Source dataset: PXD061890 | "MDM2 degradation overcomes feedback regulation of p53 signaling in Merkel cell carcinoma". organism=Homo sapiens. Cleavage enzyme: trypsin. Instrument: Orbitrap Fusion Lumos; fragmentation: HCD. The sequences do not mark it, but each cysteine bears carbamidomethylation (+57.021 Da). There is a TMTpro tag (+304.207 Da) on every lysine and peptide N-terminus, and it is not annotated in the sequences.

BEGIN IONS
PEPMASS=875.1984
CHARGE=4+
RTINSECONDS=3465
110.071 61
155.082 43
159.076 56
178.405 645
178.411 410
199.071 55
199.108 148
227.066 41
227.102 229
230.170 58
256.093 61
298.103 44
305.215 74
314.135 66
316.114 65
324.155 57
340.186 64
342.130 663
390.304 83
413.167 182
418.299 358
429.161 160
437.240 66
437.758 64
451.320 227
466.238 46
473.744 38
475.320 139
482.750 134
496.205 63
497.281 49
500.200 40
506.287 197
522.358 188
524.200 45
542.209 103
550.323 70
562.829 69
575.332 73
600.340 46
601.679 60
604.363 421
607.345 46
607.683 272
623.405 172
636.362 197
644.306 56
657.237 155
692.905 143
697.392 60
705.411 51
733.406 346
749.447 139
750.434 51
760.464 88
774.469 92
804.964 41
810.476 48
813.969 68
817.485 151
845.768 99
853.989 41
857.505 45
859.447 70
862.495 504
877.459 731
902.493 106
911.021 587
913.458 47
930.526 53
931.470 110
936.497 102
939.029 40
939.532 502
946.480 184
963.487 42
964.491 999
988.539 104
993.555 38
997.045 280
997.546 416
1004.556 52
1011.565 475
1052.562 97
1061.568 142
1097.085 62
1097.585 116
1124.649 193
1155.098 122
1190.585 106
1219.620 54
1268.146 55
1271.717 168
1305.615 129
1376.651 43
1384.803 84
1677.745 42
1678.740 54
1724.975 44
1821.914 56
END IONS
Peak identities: no assignments
Peptide: not identified